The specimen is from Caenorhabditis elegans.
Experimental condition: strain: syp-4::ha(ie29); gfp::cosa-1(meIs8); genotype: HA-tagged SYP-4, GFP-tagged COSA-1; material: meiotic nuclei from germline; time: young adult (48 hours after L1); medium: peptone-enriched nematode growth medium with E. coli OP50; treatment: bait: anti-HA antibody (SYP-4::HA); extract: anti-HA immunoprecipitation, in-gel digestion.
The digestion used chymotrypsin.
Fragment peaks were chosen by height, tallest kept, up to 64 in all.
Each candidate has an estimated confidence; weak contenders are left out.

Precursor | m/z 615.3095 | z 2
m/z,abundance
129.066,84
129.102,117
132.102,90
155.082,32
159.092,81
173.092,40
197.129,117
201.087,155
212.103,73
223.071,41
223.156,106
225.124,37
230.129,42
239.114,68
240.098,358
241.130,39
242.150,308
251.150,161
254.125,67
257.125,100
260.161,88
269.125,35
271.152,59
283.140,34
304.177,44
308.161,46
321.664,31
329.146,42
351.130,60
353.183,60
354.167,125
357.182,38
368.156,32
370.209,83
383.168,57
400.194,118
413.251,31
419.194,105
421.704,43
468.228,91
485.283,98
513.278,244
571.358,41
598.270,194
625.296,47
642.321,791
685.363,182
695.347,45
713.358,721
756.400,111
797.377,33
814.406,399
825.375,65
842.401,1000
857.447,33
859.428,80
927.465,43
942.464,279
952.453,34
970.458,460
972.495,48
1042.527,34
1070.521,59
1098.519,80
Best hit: NREIEAEQQL - 0.99
Mods: none
Matched intensity: 69%
Bond coverage: 8 of 9
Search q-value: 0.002
Source protein: Conserved regulator of innate immunity protein 3 (cri-3, Q21018)
Protein positions: 47-56
Order not shown by the fragments: N1-R2
Peak identities: y1 at 132.102 | y2 at 260.161 | b2 at 271.152 | b3 at 400.194 | b4 at 513.278 | b5 at 642.321 | b5++ at 321.664 | b6 at 713.358 | b6++ at 357.182 | b7 at 842.401 | b7++ at 421.704 | b8 at 970.458 | b9 at 1098.519 | y2-H2O at 242.150 | y3-H2O at 370.209 | b2-NH3 at 254.125 | b3-NH3 at 383.168 | b5-NH3 at 625.296 | b6-H2O at 695.347 | b7-NH3 at 825.375 | b8-H2O at 952.453 | a4 at 485.283 | a6 at 685.363 | a7 at 814.406 | a8 at 942.464 | a9 at 1070.521 | internal EA-CO at 173.092 | internal EA at 201.087 | internal QQ at 257.125 | internal AEQ at 329.146